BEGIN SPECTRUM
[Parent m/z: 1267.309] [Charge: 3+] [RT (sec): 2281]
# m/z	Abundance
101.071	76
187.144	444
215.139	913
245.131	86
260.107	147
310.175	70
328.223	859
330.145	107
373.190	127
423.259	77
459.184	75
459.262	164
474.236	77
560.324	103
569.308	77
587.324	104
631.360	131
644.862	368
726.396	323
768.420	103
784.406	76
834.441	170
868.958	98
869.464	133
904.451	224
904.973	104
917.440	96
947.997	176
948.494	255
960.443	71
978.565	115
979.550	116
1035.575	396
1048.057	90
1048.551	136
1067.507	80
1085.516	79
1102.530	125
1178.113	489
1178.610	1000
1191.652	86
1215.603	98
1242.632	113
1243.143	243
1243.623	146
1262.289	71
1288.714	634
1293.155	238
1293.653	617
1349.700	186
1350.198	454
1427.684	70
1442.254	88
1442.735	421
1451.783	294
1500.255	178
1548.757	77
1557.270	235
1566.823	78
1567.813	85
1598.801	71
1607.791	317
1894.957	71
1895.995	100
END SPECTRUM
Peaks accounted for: y2+ +YK 310.175, y3+ +L 423.259, y4+ +H 560.324, y5+ +A 631.360, y6+ +H 768.420, y8+ +PL 978.565, y9+ +G 1035.575, y11+ +GV 1191.652, y12+ +P 1288.714, y12++ 644.862, y13+ +Y 1451.783, y13++ 726.396, y14+ +D 1566.823, y16++ +GL 868.958, y18+ +SA 1894.957, y18++ 947.997, y20++ +SI 1048.057, y22++ +PY 1178.113, y23++ +E 1242.632, y24++ +T 1293.155, y25++ +I 1349.700, y27++ +GQ 1442.254, b2+ +TL 215.139, b3+ +L 328.223, b4+ +M 459.262, b5+ +Q 587.324, b8+ +TND 917.440, b10+ +GQ 1102.530, b11+ +I 1215.603, y30-NH3++ 1598.801, b5-H2O+ 569.308, b7-H2O+ 784.406, b13-H2O+ 1427.684, a2+ 187.144, LM internal 245.131, MQ internal 260.107, LMQ internal 373.190, QTND internal 459.184, LMQT internal 474.236, imm(Q) 101.071, y16++ iso1 869.464, y18++ iso1 948.494, y20++ iso1 1048.551, y22++ iso1 1178.610, y23++ iso1 1243.143, y24++ iso1 1293.653, y25++ iso1 1350.198, y14+ iso1 1567.813
First choice: TLLMQTNDGQITEPYSISAGLDYPGVGPLHAHLYK
Match probability: 0.99
Calculated monoisotopic mass: 3798.8927 Da | Protein: Tryptophan synthase beta chain (trpB, F0RA55) | Protein positions: 287-321 | Taxon: Cellulophaga lytica | Observed mass: 3798.905 Da

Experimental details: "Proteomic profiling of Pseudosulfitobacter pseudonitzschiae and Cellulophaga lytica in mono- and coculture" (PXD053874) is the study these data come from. Species listed for the study: Cellulophaga lytica and Pseudosulfitobacter pseudonitzschiae. Sample conditions: material: cells from agar colonies; medium: RMAR agar (1.2% agar). Digest: trypsin. For these measurements the instrument was Orbitrap Exploris 480 and fragmentation was done by HCD.